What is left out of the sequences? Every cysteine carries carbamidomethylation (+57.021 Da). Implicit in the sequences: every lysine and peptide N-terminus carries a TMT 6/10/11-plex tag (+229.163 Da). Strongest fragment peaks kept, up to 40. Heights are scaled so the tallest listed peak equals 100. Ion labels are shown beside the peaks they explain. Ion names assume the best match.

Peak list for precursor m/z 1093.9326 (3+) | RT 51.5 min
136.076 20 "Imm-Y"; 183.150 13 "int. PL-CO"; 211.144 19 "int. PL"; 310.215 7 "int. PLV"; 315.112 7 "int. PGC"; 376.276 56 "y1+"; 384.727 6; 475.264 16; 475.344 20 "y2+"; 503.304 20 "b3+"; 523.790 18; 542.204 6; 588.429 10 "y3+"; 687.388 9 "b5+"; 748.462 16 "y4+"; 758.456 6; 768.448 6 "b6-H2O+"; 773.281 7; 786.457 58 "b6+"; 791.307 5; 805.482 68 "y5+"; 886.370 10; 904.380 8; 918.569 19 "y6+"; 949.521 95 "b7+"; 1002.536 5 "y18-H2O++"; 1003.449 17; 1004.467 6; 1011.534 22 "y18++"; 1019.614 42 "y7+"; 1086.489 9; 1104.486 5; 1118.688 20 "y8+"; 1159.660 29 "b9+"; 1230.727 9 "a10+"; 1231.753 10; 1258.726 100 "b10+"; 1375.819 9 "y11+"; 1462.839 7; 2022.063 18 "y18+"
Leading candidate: TTAPSVYPLVPGCSGTSGSLVTLGCLVK (0.99)
Modifications: only the fixed ones; Monoisotopic mass: 3278.7660 Da; Bonds covered: 15 of 27; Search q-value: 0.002; Observed mass: 3278.776 Da; Residues the ladder does not order: T1-A3, P4-S5, P8-L9, P11-S17, G18-L20

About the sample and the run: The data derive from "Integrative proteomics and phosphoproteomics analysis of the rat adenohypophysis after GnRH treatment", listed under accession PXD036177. The biological material was derived from Rattus norvegicus. The sample: material: adenohypophysis; multiplexed conditions: negative control and GnRH (gonadorelin) treated. The digest was prepared with trypsin. MS instrument: Q Exactive HF | fragmentation: HCD.